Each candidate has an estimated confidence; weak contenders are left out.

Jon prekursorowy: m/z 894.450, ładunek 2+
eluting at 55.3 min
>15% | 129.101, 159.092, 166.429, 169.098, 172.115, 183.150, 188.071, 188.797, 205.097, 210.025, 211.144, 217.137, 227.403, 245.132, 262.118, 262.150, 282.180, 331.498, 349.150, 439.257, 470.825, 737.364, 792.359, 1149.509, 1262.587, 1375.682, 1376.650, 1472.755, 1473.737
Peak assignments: [(792.36, "y7"), (1149.51, "y10"), (1262.59, "y11"), (1375.68, "y12"), (1472.76, "y13"), (245.13, "b2"), (217.14, "a2"), (282.18, "internal-IAP"), (349.15, "internal-YQG"), (439.26, "internal-PILD")]
Match: MIAPILDEIAD(-h2o)EYQGK (very low, 20%) or MIAPILDEIADE(-h2o)YQGK (very low, 15%) or anything else (moderate, 65%)
Measured neutral mass: 1786.885 Da

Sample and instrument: Organisms in this study: Escherichia coli and Saccharomyces cerevisiae. Experimental condition: material: recombinant Trx-Pol32 RBM (aa 248-264) fusion protein expressed in E. coli; treatment: in vitro kinase reaction with TAP-tagged Rim11. The protease here was trypsin. Measured on Orbitrap Exploris 480 (HCD).